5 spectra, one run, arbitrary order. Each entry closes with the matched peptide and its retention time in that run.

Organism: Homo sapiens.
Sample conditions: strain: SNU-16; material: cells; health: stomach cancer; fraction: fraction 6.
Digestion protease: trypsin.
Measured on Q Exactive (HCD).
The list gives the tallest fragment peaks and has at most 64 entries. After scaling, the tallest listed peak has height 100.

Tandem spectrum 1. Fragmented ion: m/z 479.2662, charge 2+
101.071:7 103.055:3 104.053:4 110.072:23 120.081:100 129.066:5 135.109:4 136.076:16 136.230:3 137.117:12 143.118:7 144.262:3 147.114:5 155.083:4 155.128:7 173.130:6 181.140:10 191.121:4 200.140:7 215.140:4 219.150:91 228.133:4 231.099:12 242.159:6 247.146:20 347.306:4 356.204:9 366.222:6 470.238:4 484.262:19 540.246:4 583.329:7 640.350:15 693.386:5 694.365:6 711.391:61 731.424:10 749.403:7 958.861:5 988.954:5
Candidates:
  FVAGVGANSK(+8.01), 0.99
Peak annotations: 155.13 y(1), 242.16 y(2), 356.20 y(3), 484.26 y(5), 583.33 y(6), 640.35 y(7), 711.39 y(8), 247.15 b(2), 137.12 y(1)-H2O, 693.39 y(8)-H2O, 694.37 y(8)-NH3, 219.15 a(2), 101.07 int(AG-CO), 129.07 int(AG), 228.13 int(VAG), 120.08 immonium F
Recorded at 20.4 min

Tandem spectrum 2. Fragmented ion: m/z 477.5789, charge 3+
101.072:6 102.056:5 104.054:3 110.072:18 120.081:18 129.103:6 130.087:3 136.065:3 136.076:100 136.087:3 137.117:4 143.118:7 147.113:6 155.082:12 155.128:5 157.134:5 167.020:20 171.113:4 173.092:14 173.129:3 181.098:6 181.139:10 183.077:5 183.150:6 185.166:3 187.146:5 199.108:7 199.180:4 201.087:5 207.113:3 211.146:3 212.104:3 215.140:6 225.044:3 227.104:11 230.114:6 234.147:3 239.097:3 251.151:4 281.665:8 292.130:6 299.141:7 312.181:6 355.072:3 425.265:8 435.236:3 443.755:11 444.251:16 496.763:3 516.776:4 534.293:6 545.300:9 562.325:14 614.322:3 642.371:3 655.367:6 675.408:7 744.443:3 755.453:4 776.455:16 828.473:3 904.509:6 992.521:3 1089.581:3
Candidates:
  EAYYQTLHLMR(+6.02), 0.99
Peak annotations: 181.14 y(1), 312.18 y(2), 425.27 y(3), 562.33 y(4), 281.67 y(4)++, 675.41 y(5), 776.46 y(6), 904.51 y(7), 534.29 y(8)++, 201.09 b(2), 545.30 y(4)-NH3, 443.76 y(7)-H2O++, 444.25 y(7)-NH3++, 183.08 b(2)-H2O, 102.06 a(1), 173.09 a(2), 187.15 int(TL-CO), 212.10 int(QT-H2O), 215.14 int(TL), 230.11 int(QT), 251.15 int(LH), 292.13 int(YQ), 101.07 immonium Q, 104.05 immonium M, 110.07 immonium H, 136.08 immonium Y
Recorded at 67.0 min

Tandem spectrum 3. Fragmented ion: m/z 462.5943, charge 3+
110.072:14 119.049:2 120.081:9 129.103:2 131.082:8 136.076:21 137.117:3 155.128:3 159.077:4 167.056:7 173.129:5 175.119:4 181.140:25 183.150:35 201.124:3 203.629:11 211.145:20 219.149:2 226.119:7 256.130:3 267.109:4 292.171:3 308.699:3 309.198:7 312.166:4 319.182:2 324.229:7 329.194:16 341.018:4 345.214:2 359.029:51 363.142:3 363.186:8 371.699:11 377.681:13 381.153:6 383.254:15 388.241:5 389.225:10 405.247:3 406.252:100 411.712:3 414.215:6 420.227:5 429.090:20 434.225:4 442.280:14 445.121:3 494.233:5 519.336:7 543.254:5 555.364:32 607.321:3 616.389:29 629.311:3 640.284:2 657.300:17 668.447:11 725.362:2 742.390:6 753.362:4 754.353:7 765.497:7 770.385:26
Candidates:
  YLHENLPIPQR(+6.02), 0.99
Peak annotations: 181.14 y(1), 309.20 y(2), 406.25 y(3), 203.63 y(3)++, 519.34 y(4), 616.39 y(5), 308.70 y(5)++, 414.22 b(3), 543.25 b(4), 657.30 b(5), 770.39 b(6), 434.23 b(7)++, 292.17 y(2)-NH3, 388.24 y(3)-H2O, 389.23 y(3)-NH3, 753.36 b(6)-NH3, 742.39 a(6), 183.15 int(LP-CO), 211.15 int(LP), 226.12 int(PQ), 267.11 int(HE), 324.23 int(LPI), 363.14 int(HEN-H2O), 381.15 int(HEN), 494.23 int(LHEN), 110.07 immonium H, 136.08 immonium Y
Recorded at 54.1 min

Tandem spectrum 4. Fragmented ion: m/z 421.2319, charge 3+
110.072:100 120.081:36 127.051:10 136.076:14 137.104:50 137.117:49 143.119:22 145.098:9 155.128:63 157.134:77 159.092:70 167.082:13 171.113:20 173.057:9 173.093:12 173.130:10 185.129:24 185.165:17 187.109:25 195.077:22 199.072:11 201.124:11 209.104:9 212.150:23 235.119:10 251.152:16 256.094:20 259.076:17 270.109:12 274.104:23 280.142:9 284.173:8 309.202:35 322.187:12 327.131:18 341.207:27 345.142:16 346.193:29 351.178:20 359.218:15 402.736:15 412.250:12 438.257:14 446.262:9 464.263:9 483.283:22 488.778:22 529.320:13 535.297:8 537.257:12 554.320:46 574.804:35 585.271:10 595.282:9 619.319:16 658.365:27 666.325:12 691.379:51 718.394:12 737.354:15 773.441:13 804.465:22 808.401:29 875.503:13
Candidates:
  LGDTALHAAAWK(+8.01), 0.99
Peak annotations: 155.13 y(1), 341.21 y(2), 412.25 y(3), 483.28 y(4), 554.32 y(5), 691.38 y(6), 346.19 y(6)++, 804.47 y(7), 402.74 y(7)++, 875.50 y(8), 438.26 y(8)++, 488.78 y(9)++, 574.80 y(11)++, 171.11 b(2), 137.12 y(1)-H2O, 143.12 a(2), 145.10 int(TA-CO), 157.13 int(AL-CO), 173.06 int(GD), 173.09 int(TA), 185.13 int(AL), 209.10 int(HA), 251.15 int(LH), 256.09 int(GDT-H2O), 274.10 int(GDT), 280.14 int(HAA), 322.19 int(ALH), 345.14 int(GDTA), 351.18 int(HAAA), 110.07 immonium H, 159.09 immonium W
Recorded at 48.7 min

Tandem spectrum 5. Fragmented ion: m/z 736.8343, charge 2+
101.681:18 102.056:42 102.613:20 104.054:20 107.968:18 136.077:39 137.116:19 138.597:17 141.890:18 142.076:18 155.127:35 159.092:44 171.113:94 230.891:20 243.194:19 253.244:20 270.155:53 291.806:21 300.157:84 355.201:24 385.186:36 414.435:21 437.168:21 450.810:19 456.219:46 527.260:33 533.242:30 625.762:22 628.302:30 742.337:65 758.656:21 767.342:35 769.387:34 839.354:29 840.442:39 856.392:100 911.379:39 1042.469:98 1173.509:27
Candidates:
  LGEMWNNTAADDK(+8.01), 0.99
Peak annotations: 155.13 y(1), 270.16 y(2), 385.19 y(3), 456.22 y(4), 527.26 y(5), 628.30 y(6), 856.39 y(8), 1042.47 y(9), 1173.51 y(10), 171.11 b(2), 300.16 b(3), 137.12 y(1)-H2O, 839.35 y(8)-NH3, 102.06 immonium E, 104.05 immonium M, 159.09 immonium W
Recorded at 49.8 min